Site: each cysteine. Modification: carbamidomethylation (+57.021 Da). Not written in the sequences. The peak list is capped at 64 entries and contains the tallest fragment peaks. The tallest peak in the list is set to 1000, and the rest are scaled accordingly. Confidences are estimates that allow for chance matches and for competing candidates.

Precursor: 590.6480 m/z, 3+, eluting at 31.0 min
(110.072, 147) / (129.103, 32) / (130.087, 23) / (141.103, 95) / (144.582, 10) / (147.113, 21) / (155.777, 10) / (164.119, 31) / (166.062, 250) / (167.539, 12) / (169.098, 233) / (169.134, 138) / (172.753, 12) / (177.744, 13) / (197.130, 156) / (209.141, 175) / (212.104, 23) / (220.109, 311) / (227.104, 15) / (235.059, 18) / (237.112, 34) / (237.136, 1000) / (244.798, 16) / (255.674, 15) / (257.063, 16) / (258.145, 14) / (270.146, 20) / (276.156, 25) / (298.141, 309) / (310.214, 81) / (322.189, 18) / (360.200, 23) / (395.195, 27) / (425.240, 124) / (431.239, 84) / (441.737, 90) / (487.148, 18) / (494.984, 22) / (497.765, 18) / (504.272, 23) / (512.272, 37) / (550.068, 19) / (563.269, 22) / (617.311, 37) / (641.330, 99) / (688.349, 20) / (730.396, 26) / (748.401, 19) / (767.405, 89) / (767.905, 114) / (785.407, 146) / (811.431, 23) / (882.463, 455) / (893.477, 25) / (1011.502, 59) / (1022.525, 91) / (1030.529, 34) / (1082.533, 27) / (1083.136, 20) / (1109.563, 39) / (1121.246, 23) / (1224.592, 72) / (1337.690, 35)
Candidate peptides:
1) VHPVLDSPNAVHEVEK 99%
Modified residues: none
Formula: C78H124N22O25
Calculated monoisotopic mass: 1768.9108 Da
Mass error: +6.4 ppm
Cleavages seen: 11 of 15
Taxon: Homo sapiens
Neutral mass: 1768.922 Da
Order not shown by the fragments: V1-H2, P3-V4, P8-N9, E13-V14
Interpreted peaks:
147.113 y1+
276.156 y2+
504.272 y4+
641.330 y5+
811.431 y7+
1022.525 y9+
1109.563 y10+
1224.592 y11+
1337.690 y12+
767.405 y14++
237.136 b2+
748.401 b7+
1030.529 b10+
129.103 y1-H2O+
130.087 y1-NH3+
258.145 y2-H2O+
730.396 b7-H2O+
209.141 a2+
310.214 internal-PVL
425.240 internal-PVLD
512.272 internal-PVLDS
110.072 immonium H
767.905 y14++ iso1

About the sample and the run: Sample source (organism): Homo sapiens. Fragmented using HCD.